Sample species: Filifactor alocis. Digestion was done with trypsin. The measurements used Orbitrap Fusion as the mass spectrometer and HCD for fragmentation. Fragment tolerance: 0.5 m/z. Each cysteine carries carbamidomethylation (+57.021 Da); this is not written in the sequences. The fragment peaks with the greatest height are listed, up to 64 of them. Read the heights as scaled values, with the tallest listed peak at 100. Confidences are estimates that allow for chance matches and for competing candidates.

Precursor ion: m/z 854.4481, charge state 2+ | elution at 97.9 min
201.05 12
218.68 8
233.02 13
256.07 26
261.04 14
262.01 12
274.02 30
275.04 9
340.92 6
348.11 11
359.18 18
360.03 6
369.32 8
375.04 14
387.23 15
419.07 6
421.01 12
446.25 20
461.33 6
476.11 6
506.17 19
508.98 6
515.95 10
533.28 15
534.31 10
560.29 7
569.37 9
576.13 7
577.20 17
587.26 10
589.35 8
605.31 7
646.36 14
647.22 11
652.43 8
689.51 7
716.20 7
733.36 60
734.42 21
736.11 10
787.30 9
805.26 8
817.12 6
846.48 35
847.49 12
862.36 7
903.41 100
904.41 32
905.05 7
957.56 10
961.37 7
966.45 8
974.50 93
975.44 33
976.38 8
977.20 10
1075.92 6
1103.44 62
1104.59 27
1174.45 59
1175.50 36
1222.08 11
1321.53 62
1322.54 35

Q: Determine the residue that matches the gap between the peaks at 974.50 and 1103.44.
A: The match is glutamate (E): gap 128.94, residue mass 129.04.

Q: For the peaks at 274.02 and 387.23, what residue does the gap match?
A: The residue matching the gap of 113.21 is leucine or isoleucine (L/I), residue mass 113.08.

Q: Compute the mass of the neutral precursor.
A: 1706.882 Da, which is the difference m/z − 1.00728 multiplied by 2.

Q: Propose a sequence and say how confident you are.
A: GTDIFAEAGLSLSALSR
Conf.: 0.99

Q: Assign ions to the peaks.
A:
256.07: b3-H2O
274.02: b3
359.18: a4
375.04: y3
387.23: b4
446.25: y4
506.17: a5
533.28: y5
577.20: a6
587.26: b6-H2O
605.31: b6
646.36: y6
652.43: y13-H2O²⁺
716.20: b7-H2O
733.36: y7
787.30: b8-H2O
805.26: b8
846.48: y8
847.49: y8 M+1
862.36: b9
903.41: y9
904.41: y9 M+1
957.56: y10-NH3 or b10-H2O
974.50: y10
1103.44: y11
1104.59: y11 M+1
1174.45: y12
1321.53: y13
1322.54: y13 M+1